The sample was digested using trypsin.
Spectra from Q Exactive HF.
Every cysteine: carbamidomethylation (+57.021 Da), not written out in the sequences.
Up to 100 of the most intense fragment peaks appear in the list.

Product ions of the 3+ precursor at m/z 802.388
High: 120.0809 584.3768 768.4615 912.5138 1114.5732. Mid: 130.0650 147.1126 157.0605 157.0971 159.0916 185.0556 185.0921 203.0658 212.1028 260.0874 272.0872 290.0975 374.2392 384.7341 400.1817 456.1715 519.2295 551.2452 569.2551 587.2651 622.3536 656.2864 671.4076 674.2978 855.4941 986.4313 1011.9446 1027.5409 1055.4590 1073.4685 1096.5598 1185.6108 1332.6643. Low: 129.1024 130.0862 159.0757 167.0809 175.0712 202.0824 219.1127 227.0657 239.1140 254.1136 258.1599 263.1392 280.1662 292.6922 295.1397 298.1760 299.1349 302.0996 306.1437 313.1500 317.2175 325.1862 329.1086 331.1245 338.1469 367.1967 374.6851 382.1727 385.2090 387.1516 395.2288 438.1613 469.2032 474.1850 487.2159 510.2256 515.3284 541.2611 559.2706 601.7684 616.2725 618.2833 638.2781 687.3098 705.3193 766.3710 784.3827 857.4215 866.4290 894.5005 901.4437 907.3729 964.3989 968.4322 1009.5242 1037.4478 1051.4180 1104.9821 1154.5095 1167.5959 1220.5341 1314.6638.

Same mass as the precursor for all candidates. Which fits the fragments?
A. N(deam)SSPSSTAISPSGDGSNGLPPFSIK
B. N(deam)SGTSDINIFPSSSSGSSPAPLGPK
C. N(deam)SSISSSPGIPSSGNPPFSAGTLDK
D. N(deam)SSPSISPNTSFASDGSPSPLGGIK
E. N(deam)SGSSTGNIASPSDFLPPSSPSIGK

Final answer: D, N(deam)SSPSISPNTSFASDGSPSPLGGIK. b and y ions matched in the spectrum: 5 for A, 3 for B, 3 for C, 22 for D and 4 for E.

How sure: 99%
Matched peaks:
* 120.0809 = immonium F
* 129.1024 = y1-H2O
* 130.0862 = y1-NH3
* 147.1126 = y1
* 157.0971 = internal SP-CO
* 159.0757 = internal AS
* 167.0809 = internal SP-H2O
* 175.0712 = a2
* 185.0556 = b2-H2O
* 185.0921 = internal SP
* 203.0658 = b2
* 212.1028 = internal PN
* 219.1127 = internal FA
* 260.0874 = internal SDG
* 272.0872 = b3-H2O
* 280.1662 = internal PSI-H2O
* 290.0975 = b3
* 292.6922 = y6++
* 295.1397 = internal PNT-H2O
* 298.1760 = internal PSI
* 299.1349 = internal SPN
* 306.1437 = internal SFA
* 313.1500 = internal PNT
* 317.2175 = y3
* 325.1862 = internal PLGG
* 331.1245 = internal ASDG
* 374.2392 = y4
* 384.7341 = y8++
* 385.2090 = internal SPSI
* 387.1516 = b4
* 395.2288 = internal PSPL
* 400.1817 = internal SPNT
* 456.1715 = b5-H2O
* 474.1850 = b5
* 559.2706 = a6
* 569.2551 = b6-H2O
* 584.3768 = y6
* 587.2651 = b6
* 618.2833 = internal PNTSFA
* 656.2864 = b7-H2O
* 671.4076 = y7
* 674.2978 = b7
* 768.4615 = y8
* 855.4941 = y9
* 857.4215 = y18-H2O++
* 866.4290 = y18++
* 894.5005 = y10-H2O
* 912.5138 = y10
* 968.4322 = b10-H2O
* 1009.5242 = y11-H2O
* 1027.5409 = y11
* 1055.4590 = b11-H2O
* 1073.4685 = b11
* 1096.5598 = y12-H2O
* 1114.5732 = y12
* 1167.5959 = y13-H2O
* 1185.6108 = y13
* 1220.5341 = b12
* 1314.6638 = y14-H2O